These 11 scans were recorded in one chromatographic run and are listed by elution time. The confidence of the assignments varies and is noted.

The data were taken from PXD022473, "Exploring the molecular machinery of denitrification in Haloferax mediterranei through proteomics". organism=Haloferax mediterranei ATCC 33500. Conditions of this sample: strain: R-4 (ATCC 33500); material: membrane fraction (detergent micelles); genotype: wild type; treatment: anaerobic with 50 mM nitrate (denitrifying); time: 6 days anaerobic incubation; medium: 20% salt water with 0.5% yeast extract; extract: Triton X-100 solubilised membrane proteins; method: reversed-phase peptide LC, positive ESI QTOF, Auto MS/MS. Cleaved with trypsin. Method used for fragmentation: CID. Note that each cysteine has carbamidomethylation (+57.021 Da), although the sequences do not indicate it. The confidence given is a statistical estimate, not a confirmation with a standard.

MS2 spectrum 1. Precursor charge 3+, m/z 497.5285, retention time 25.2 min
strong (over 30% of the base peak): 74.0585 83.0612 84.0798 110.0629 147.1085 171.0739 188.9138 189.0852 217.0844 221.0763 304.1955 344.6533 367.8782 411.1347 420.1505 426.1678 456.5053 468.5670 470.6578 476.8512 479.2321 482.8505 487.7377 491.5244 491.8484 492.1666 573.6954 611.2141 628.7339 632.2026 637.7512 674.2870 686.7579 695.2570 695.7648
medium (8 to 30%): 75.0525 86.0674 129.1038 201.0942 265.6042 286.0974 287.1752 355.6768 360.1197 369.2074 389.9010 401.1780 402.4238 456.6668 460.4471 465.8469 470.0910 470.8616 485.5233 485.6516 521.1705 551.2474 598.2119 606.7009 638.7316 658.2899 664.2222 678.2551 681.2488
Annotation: nothing assigned
Suggested sequence: unknown
Precursor neutral mass: 1489.564 Da

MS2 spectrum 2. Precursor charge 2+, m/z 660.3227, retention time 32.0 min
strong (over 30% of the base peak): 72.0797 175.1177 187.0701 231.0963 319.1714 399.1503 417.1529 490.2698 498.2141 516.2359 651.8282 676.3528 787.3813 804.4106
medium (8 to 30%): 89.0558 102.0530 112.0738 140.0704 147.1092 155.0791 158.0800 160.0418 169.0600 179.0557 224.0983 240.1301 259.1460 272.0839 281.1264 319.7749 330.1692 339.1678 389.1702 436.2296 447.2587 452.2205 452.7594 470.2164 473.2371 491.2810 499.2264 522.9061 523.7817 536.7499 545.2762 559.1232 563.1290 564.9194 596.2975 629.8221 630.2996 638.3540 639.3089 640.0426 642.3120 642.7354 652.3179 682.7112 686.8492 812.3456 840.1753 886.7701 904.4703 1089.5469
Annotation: 72.0797 [imm. V], 102.0530 [a1+], 169.0600 [int GE-H2O], 175.1177 [y1+], 187.0701 [int GE], 231.0963 [b2+], 319.1714 [y3+], 330.1692 [y5-NH3++], 399.1503 [b4-H2O+], 490.2698 [y4+], 498.2141 [b5-H2O+], 516.2359 [b5+], 545.2762 [y9++], 676.3528 [y5+], 787.3813 [y6-NH3+], 804.4106 [y6+], 812.3456 [b7-H2O+], 1089.5469 [y9+]
Suggested sequence: ETGEVQWK(carb)GSR
Certainty: good
Matched intensity: 52%
Precursor neutral mass: 1318.631 Da

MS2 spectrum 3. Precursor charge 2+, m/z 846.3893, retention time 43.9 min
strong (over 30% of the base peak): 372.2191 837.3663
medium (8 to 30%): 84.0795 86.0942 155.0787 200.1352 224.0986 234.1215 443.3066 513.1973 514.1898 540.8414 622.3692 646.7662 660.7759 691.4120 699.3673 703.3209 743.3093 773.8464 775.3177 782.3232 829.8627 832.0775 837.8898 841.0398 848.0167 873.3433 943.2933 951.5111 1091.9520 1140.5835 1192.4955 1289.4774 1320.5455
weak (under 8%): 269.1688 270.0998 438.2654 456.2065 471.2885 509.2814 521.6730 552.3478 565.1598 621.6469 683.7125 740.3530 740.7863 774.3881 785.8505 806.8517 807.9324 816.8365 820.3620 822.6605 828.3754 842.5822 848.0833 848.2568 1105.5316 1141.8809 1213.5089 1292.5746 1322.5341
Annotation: 84.0795 [imm. K-NH3], 86.0942 [imm. L/I], 372.2191 [y4+], 509.2814 [y5+], 622.3692 [y6+], 660.7759 [b12++], 837.3663 [precursor-H2O++], 837.8898 [precursor-NH3++], 951.5111 [y9+], 1320.5455 [b12+]
Suggested sequence: ESAQDGMSIELHPGAK + a sodium ion in place of a proton (+21.982 Da) (site open)
Certainty: speculative
Precursor neutral mass: 1690.764 Da

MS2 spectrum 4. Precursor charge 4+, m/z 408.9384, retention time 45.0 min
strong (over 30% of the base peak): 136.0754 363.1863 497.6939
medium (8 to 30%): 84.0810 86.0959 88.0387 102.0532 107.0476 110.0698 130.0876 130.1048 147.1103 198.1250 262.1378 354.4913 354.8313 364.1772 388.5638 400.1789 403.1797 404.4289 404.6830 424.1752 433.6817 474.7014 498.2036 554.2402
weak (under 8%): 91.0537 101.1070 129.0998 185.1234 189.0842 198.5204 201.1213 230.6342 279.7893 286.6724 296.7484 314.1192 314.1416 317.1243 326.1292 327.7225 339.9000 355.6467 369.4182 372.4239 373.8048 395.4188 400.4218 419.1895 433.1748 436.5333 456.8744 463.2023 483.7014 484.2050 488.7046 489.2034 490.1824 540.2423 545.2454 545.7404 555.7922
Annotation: nothing assigned
Suggested sequence: none found
Precursor neutral mass: 1631.724 Da

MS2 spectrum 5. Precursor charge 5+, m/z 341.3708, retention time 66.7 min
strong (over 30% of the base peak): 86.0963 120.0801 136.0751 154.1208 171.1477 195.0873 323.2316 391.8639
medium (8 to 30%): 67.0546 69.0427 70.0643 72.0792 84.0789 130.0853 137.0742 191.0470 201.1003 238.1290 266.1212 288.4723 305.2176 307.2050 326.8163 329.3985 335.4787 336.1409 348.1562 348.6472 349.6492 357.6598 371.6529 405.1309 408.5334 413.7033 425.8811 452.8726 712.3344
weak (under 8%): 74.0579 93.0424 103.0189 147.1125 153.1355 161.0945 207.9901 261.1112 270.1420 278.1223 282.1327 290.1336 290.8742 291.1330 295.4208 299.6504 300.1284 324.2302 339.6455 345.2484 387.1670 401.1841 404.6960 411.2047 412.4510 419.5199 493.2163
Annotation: nothing assigned
Suggested sequence: not identified
Precursor neutral mass: 1701.818 Da

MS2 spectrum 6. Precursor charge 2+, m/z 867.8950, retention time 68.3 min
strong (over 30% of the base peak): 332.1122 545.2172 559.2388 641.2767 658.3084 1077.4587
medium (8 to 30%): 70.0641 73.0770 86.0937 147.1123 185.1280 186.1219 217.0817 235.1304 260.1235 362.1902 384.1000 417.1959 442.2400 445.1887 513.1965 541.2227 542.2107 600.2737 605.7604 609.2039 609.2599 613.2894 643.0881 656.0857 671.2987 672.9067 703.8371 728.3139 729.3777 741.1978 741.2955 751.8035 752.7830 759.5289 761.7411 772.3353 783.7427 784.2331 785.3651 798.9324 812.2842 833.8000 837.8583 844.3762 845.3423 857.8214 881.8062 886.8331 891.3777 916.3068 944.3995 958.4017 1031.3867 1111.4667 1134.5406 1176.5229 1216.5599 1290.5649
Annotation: 86.0937 [imm. L/I], 217.0817 [b2+], 332.1122 [b3+], 417.1959 [a4+], 445.1887 [b4+], 541.2227 [b5-H2O+], 542.2107 [b5-NH3+], 559.2388 [b5+], 641.2767 [b6-NH3+], 658.3084 [b6+], 671.2987 [y6+], 728.3139 [y7+], 751.8035 [b13++], 844.3762 [b7+], 891.3777 [y8+], 1077.4587 [y9+], 1176.5229 [y10+], 1290.5649 [y11+]
Suggested sequence: SEDINVWYGDDHALT
Certainty: good
Matched intensity: 41%
Precursor neutral mass: 1733.775 Da
Cleavage: one end was not made by the enzyme

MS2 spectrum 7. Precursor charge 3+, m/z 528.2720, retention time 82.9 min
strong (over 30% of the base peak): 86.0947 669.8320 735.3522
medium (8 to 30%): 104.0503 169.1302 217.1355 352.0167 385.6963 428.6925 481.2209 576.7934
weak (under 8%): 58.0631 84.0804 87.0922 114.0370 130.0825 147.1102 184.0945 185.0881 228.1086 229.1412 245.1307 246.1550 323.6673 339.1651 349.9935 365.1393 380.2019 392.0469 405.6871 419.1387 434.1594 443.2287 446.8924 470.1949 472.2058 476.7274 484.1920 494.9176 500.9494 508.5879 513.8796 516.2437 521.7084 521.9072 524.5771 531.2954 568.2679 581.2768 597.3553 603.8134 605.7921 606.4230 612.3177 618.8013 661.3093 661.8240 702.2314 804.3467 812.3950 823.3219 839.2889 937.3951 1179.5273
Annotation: nothing assigned
Suggested sequence: unidentified
Precursor neutral mass: 1581.794 Da

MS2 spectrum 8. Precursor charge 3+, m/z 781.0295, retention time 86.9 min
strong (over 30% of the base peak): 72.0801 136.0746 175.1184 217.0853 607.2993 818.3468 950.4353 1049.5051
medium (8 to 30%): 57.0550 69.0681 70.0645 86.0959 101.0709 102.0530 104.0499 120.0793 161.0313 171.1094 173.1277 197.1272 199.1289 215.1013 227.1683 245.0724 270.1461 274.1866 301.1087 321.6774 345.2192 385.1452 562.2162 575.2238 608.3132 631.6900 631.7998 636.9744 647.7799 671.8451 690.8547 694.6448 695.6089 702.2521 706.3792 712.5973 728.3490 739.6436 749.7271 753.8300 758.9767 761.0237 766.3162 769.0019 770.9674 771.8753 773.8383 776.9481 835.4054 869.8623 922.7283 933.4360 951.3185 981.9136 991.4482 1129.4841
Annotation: 72.0801 [imm. V], 86.0959 [imm. L/I], 102.0530 [a1+], 104.0499 [imm. M], 136.0746 [imm. Y], 175.1184 [y1+], 215.1013 [int VD], 217.0853 [a2+], 245.0724 [b2+], 274.1866 [y2+], 345.2192 [y3+], 607.2993 [y5+], 706.3792 [y6+], 753.8300 [b12++], 818.3468 [b13++], 835.4054 [y7+], 950.4353 [y8+], 1049.5051 [y9+], 1129.4841 [b9+]
Suggested sequence: EDHYK(carb)INGEYVDEVMMAVR
Certainty: tentative
Lower-ranked matches: (carb)-EDHYKINGEYVDEVMMAVR - speculative
The site of the modification is ambiguous.
Precursor neutral mass: 2340.067 Da

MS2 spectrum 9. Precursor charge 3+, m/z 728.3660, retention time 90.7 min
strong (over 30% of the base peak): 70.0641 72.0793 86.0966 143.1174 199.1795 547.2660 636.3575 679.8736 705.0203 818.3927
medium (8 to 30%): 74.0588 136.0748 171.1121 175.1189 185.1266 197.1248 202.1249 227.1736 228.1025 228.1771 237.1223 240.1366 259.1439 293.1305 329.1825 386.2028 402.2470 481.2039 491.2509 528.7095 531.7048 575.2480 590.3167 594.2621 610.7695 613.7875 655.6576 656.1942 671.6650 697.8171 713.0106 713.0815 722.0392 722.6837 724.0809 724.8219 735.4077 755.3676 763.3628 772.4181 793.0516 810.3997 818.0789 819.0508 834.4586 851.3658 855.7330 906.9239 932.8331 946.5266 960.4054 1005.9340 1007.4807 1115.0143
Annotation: 70.0641 [imm. P], 72.0793 [imm. V], 86.0966 [imm. L/I], 136.0748 [imm. Y], 143.1174 [a2+], 171.1121 [b2+], 175.1189 [y1+], 240.1366 [b3-H2O+], 402.2470 [y3+], 636.3575 [y5+], 679.8736 [y12++], 722.6837 [precursor-NH3+++], 735.4077 [y6+], 763.3628 [y13++], 906.9239 [y16++]
Suggested sequence: AVSLASEEPINAEVVAYLNR and a calcium ion in place of two protons (+37.947 Da), position not fixed by the fragments
Certainty: speculative
Precursor neutral mass: 2182.076 Da

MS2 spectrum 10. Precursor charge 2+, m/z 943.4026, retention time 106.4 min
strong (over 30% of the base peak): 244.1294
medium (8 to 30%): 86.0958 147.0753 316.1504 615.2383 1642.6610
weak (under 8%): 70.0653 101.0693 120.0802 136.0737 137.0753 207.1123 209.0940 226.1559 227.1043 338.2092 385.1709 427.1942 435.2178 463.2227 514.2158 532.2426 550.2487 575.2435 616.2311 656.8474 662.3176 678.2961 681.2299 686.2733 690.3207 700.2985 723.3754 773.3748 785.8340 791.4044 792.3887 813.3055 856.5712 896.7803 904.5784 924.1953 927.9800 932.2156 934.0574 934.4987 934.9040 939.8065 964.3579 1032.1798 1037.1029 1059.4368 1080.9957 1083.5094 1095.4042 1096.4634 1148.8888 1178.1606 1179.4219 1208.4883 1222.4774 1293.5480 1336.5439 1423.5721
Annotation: 70.0653 [imm. P], 86.0958 [imm. L/I], 101.0693 [imm. Q], 120.0802 [imm. F], 136.0737 [imm. Y], 147.0753 [y1+], 227.1043 [y2-NH3+], 244.1294 [y2+], 316.1504 [b3+], 463.2227 [b4+], 532.2426 [b5-H2O+], 550.2487 [b5+], 615.2383 [y5+], 678.2961 [b6+], 686.2733 [y6+], 773.3748 [b7-H2O+], 791.4044 [b7+], 964.3579 [y8+], 1095.4042 [y9+], 1208.4883 [y10+], 1336.5439 [y11+], 1423.5721 [y12+], 1642.6610 [b14+]
Suggested sequence: SDIFSQLMDYAGYEPQ with a sodium ion in place of a proton (+21.982 Da) (unlocalised)
Certainty: good
Precursor neutral mass: 1884.791 Da

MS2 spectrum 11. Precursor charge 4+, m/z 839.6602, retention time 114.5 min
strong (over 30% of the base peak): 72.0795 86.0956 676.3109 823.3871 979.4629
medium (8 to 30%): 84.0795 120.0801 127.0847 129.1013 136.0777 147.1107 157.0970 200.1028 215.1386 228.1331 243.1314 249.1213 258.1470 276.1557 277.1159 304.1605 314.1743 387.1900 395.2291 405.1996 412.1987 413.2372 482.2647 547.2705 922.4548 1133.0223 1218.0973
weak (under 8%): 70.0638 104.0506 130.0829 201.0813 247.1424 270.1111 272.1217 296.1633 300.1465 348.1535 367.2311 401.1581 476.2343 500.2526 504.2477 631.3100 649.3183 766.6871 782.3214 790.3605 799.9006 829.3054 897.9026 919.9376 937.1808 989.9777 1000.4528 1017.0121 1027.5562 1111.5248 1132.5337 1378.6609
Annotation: 72.0795 [imm. V], 84.0795 [imm. K-NH3], 86.0956 [imm. L/I], 104.0506 [imm. M], 120.0801 [imm. F], 129.1013 [y1-H2O+], 136.0777 [imm. Y], 147.1107 [y1+], 157.0970 [int GV], 200.1028 [int AAG], 215.1386 [a2+], 228.1331 [int GLG], 243.1314 [b2+], 247.1424 [int VF], 249.1213 [int FE-CO], 258.1470 [y2-H2O+], 272.1217 [int EAA], 276.1557 [y2+], 277.1159 [int FE], 296.1633 [b3-H2O+], 314.1743 [b3+], 348.1535 [int FEA], 387.1900 [y3-H2O+], 395.2291 [b4-H2O+], 405.1996 [y3+], 412.1987 [y7++], 413.2372 [b4+], 476.2343 [y4+], 482.2647 [b5-H2O+], 547.2705 [y5+], 631.3100 [b6+], 676.3109 [y6+], 823.3871 [y7+], 922.4548 [y8+], 979.4629 [y9+], 1017.0121 [y20++], 1132.5337 [b22++], 1378.6609 [y14+]
Suggested sequence: EIAVSMYDK(carb)GADIVYHAAGATGLGVFEAAEEK
Certainty: good
Matched intensity: 79%
Precursor neutral mass: 3354.612 Da